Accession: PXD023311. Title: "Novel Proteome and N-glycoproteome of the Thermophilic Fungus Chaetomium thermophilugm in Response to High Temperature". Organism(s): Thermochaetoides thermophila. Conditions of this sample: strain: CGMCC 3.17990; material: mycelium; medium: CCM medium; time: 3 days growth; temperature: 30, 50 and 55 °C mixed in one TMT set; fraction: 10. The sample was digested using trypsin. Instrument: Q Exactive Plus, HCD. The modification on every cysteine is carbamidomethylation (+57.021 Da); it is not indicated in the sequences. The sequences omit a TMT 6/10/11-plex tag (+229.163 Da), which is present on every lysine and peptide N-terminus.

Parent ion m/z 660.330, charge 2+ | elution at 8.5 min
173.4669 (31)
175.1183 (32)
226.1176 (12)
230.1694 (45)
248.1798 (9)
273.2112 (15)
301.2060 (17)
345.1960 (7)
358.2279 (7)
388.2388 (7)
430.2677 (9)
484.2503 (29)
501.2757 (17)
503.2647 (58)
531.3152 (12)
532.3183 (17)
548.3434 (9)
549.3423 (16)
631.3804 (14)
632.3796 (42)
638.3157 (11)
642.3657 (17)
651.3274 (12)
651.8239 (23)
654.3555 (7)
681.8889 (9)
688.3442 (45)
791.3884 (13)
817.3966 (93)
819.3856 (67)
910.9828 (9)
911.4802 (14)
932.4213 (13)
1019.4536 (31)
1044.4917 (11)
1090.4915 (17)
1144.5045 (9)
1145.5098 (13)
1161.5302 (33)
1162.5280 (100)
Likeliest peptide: ASDGQMPQTR (confidence 99%)
PTMs: only the fixed ones | Elemental formula: C50[13C]4H91N16[15N]O19S | Calculated monoisotopic mass: 1318.6502 Da | Intensity explained: 54% | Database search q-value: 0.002 | From protein: Elongation factor Tu (CTHT_0065730, G0SGB5) | Protein positions: 150-159 | Species: Chaetomium thermophilum | Observed mass: 1318.645 Da | Termini: one end was not made by the enzyme | Order taken from the database: G4-Q5, P7-Q8
Peaks accounted for:
| m/z | ion |
|---|---|
| 175.1183 | y1 |
| 226.1176 | int PQ |
| 230.1694 | intact tag |
| 273.2112 | a1 |
| 301.2060 | b1 |
| 388.2388 | b2 |
| 484.2503 | y4-NH3 |
| 501.2757 | y4 |
| 503.2647 | b3 |
| 651.3274 | p-H2O++ |
| 688.3442 | b5 |
| 791.3884 | a6 |
| 817.3966 | y7 |
| 819.3856 | b6 |
| 932.4213 | y8 |
| 1019.4536 | y9 |
| 1044.4917 | b8 |